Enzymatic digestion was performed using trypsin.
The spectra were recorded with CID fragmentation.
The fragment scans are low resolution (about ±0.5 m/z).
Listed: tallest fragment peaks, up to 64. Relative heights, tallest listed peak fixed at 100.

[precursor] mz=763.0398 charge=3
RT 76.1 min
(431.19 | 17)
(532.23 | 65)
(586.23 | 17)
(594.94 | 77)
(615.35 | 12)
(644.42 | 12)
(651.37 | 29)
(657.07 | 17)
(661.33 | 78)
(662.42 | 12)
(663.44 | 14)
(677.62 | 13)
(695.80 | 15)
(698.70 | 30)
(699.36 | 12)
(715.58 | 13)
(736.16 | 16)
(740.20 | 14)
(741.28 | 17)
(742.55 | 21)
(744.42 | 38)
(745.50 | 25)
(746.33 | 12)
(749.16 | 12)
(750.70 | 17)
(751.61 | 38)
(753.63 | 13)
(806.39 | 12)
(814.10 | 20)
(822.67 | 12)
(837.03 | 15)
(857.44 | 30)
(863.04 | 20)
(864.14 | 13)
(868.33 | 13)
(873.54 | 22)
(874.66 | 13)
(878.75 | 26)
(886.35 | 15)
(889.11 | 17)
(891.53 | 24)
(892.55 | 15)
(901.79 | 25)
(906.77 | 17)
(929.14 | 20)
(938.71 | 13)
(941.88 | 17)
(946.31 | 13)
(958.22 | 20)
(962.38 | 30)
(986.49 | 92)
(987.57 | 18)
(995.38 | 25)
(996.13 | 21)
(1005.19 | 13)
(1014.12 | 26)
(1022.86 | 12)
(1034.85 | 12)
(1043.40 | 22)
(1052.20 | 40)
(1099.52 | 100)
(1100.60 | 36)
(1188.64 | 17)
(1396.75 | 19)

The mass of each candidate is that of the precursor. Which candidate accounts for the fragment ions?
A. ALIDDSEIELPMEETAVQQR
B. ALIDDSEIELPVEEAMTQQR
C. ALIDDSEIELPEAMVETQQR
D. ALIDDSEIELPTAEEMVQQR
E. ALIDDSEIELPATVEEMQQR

Option C. Matched b and y ion counts: 13 for A, 16 for B, 18 for C, 14 for D and 13 for E.

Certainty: confident, 99%
Peak identities: y3 at 431.19; y4 at 532.23; y5 at 661.33; y7 at 891.53; y8 at 962.38; y10 at 1188.64; y10 2+ at 594.94; y11 2+ at 651.37; y14 2+ at 837.03; y17 2+ at 995.38; y18 2+ at 1052.20; b6 at 615.35; b7 at 744.42; b8 at 857.44; b9 at 986.49; b10 at 1099.52; b12 2+ at 663.44; b13 at 1396.75; b13 2+ at 698.70; b15 2+ at 814.10; b16 2+ at 878.75; b17 2+ or y16-H2O 2+ at 929.14; y5 isotope at 662.42; y7 isotope at 892.55; b9 isotope at 987.57; b10 isotope at 1100.60